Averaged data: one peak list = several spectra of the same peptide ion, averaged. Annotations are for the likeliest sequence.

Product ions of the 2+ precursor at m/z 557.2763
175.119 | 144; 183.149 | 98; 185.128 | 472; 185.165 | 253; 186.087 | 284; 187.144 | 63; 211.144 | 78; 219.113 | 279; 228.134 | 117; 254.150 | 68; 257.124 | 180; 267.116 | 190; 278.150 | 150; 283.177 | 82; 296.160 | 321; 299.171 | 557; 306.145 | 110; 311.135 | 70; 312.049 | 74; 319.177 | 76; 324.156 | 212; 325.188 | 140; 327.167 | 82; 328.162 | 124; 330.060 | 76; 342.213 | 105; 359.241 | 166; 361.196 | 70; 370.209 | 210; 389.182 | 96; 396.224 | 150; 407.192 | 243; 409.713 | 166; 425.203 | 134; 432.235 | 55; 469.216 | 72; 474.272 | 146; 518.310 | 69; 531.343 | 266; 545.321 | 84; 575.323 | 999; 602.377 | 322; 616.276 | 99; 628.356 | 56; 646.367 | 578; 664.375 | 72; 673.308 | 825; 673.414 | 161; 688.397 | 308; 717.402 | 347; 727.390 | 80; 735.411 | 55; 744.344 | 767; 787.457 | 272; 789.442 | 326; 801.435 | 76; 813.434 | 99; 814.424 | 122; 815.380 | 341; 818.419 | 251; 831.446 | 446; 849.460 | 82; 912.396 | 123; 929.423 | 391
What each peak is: 469.216 y3+ | 673.308 y5+ | 744.344 y6+ | 815.380 y7+ | 929.423 y8+ | 185.128 b2+ | 299.171 b3+ | 370.209 b4+ | 801.435 b8+ | 518.310 y4-H3PO4+ | 646.367 y6-H3PO4+ | 717.402 y7-H3PO4+ | 831.446 y8-H3PO4+ | 912.396 y8-NH3+ | 342.213 a4+ | 186.087 internal-NA | 228.134 internal-LN | 257.124 internal-NAA | 361.196 internal-GFR | 432.235 internal-AGFR
Top candidate: ALNAAGFRIT[Phospho] 0.99
Chemical formula: C46H77N14O16P
Intensity explained: 45%
Backbone bonds with an ion: 6 of 9
From protein: Small ribosomal subunit protein uS11 (rpsK, P0A7R9)
Position in protein: 99-108
Order not fixed by the main ion series: A1-L2, G6-F7, I9-T10

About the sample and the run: Sampled organism(s): Escherichia coli. Tandem mass spectra were obtained by HCD.